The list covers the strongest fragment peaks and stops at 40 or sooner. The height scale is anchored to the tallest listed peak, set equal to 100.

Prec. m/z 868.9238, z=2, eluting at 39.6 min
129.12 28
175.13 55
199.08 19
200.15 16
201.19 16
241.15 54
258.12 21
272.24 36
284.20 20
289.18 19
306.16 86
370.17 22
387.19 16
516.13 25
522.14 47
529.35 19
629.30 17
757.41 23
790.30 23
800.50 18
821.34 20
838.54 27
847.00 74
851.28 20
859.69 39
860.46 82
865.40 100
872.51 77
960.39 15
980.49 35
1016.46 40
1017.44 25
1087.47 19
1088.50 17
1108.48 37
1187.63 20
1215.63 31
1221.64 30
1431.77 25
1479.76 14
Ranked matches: {"TREELKDTLESEMR": "high"}
PTMs: none; Error: -4.6 ppm; Bond coverage: 9 of 13; Protein match: DnaJ homolog subfamily C member 13 (DNAJC13, O75165); Position in protein: 780-793; Measured neutral mass: 1735.833 Da; Residues the ladder does not order: T1-R2, T8-E10, S11-E12
Peak labels: 175.13 [y1] | 241.15 [b2-NH3] | 258.12 [b2] | 289.18 [y2-NH3] | 306.16 [y2] | 370.17 [b3-NH3] | 387.19 [b3] | 516.13 [b4] | 522.14 [y4] | 629.30 [b5] | 757.41 [b6] | 859.69 [parent-H2O^2] | 865.40 [y7] | 872.51 [b7] | 980.49 [y8] | 1108.48 [y9] | 1187.63 [a10] | 1215.63 [b10] | 1221.64 [y10] | 1431.77 [b12] | 1479.76 [y12]

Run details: Species: Homo sapiens. Sample details: run type: fraction series; strain: HCCLM3; material: cultured cells; health: hepatocellular carcinoma; medium: DMEM with 10% fetal bovine serum; extract: whole-cell lysate tryptic peptides, high-pH reversed-phase fractionated; fraction: 1. Digestion enzyme: trypsin. Recorded with HCD fragmentation (instrument: Q Exactive HF). Fragment tolerance: 0.5 m/z.